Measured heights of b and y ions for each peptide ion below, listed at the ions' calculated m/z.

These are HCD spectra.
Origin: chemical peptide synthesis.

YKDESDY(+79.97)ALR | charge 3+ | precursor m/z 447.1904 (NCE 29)
175.119 ... 559 y1, 180.124 ... 20 y3++, 268.621 ... 10 b4++, 288.203 ... 729 y2
292.166 ... 140 b2, 312.137 ... 30 b5++, 359.152 ... 150 y5++, 359.240 ... 939 y3
369.651 ... 50 b6++, 402.668 ... 140 y6++, 407.193 ... 80 b3, 491.165 ... 10 b7++
536.235 ... 80 b4, 588.750 ... 679 y9++, 602.270 ... 999 y4, 623.267 ... 50 b5
717.297 ... 430 y5, 738.294 ... 190 b6, 804.329 ... 190 y6, 933.371 ... 50 y7
981.324 ... 40 b7, 1048.398 ... 140 y8, 1052.361 ... 10 b8

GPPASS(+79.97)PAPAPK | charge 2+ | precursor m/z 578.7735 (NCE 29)
147.113 ... 50 y1, 155.081 ... 380 b2, 244.166 ... 170 y2, 252.134 ... 120 b3
323.171 ... 100 b4, 410.203 ... 40 b5, 412.255 ... 130 y4, 501.736 ... 110 y10++
550.263 ... 150 y11++, 580.345 ... 210 y6, 747.344 ... 50 y7, 834.376 ... 120 y8
905.413 ... 120 y9, 913.382 ... 40 b10, 1002.466 ... 999 y10

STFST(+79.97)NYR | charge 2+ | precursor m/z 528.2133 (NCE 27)
175.119 ... 210 y1, 189.087 ... 559 b2, 336.155 ... 60 b3, 338.182 ... 150 y2
434.173 ... 989 y6++, 452.225 ... 220 y3, 484.697 ... 180 y7++, 633.239 ... 110 y4
720.271 ... 669 y5, 867.340 ... 999 y6

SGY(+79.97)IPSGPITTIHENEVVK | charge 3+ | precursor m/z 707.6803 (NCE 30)
145.061 ... 20 b2, 147.113 ... 60 y1, 246.181 ... 50 y2, 345.250 ... 10 y3
388.090 ... 909 b3, 501.174 ... 120 b4, 585.312 ... 40 y10++, 588.335 ... 20 y5
690.380 ... 70 y12++, 717.378 ... 20 y6, 718.891 ... 140 y13++, 762.407 ... 150 y14++
810.933 ... 999 y15++, 854.437 ... 130 y7, 867.475 ... 80 y16++, 967.521 ... 50 y8
1068.568 ... 80 y9, 1169.616 ... 100 y10

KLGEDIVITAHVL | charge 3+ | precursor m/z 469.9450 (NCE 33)
132.102 ... 100 y1, 231.170 ... 30 y2, 242.186 ... 50 b2, 270.661 ... 30 y5++
272.142 ... 10 b5++, 299.208 ... 10 b3, 327.203 ... 70 y6++, 368.229 ... 410 y3
428.250 ... 100 b4, 439.266 ... 200 y4, 540.314 ... 599 y5, 543.277 ... 749 b5
653.398 ... 470 y6, 656.361 ... 999 b6, 752.466 ... 60 y7, 755.430 ... 370 b7
868.514 ... 20 b8

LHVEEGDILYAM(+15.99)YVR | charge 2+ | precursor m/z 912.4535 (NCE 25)
175.119 ... 150 y1, 251.150 ... 999 b2, 274.187 ... 40 y2, 350.219 ... 529 b3
437.251 ... 80 y3, 479.261 ... 180 b4, 584.286 ... 60 y4, 608.304 ... 230 b5
655.323 ... 130 y5, 665.325 ... 40 b6, 780.352 ... 130 b7, 818.387 ... 160 y6
855.911 ... 330 y14++, 893.436 ... 180 b8, 931.471 ... 170 y7, 1006.520 ... 130 b9
1044.555 ... 140 y8, 1169.584 ... 60 b10, 1216.603 ... 270 y10, 1345.646 ... 200 y11
1474.688 ... 450 y12, 1573.757 ... 440 y13